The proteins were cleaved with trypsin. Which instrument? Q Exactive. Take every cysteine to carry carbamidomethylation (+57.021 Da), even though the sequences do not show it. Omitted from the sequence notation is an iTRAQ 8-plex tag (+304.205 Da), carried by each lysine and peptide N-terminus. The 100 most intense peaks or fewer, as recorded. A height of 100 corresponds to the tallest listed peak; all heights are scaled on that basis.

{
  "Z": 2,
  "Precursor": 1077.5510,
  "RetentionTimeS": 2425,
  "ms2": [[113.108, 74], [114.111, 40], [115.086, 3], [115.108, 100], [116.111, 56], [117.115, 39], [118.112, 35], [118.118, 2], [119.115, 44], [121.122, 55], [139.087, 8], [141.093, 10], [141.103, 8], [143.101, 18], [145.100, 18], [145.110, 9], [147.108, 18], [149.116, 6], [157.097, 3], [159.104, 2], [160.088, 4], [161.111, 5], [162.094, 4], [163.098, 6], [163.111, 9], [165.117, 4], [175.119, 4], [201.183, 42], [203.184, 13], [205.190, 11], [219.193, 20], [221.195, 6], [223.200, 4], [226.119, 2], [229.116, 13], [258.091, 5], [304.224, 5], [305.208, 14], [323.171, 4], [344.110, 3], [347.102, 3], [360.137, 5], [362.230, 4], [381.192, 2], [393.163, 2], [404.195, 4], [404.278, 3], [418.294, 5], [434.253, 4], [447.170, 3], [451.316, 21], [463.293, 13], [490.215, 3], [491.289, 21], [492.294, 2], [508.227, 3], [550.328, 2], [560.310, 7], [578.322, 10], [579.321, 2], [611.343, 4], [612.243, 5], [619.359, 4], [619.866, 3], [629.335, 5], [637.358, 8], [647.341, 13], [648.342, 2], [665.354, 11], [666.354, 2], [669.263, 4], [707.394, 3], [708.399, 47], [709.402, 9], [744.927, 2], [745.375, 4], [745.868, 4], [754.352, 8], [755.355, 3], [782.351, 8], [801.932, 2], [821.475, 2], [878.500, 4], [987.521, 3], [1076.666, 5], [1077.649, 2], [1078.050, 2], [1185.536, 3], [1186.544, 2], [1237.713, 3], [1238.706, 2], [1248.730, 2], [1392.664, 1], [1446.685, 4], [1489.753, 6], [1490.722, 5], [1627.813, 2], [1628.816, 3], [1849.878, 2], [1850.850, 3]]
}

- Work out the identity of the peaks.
  y1 = 451.316, y2 = 611.343, y3 = 708.399, y4 = 821.475, y5 = 878.500, y9 = 1392.664, y10 = 1489.753, y10(2+) = 745.375, b1 = 491.289, b2 = 578.322, b3 = 665.354, b6 = 987.521, b10 = 1446.685, b2-18 = 560.310, b3-18 = 647.341, a1 = 463.293, a2 = 550.328, a3 = 637.358, internal PPQ = 323.171, internal CEG = 347.102, internal PPQCE = 612.243, internal PPQCEG = 669.263, reporter ion = 113.108, reporter ion = 114.111, reporter ion = 115.108, reporter ion = 116.111, reporter ion = 117.115, reporter ion = 118.112, reporter ion = 118.118, reporter ion = 119.115, reporter ion = 121.122, b1 iso1 = 492.294, b2 iso1 = 579.321, b3-18 iso1 = 648.342, b3 iso1 = 666.354, y3 iso1 = 709.402

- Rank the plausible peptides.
  WSSPPQCEGLPCK (confidence 99%)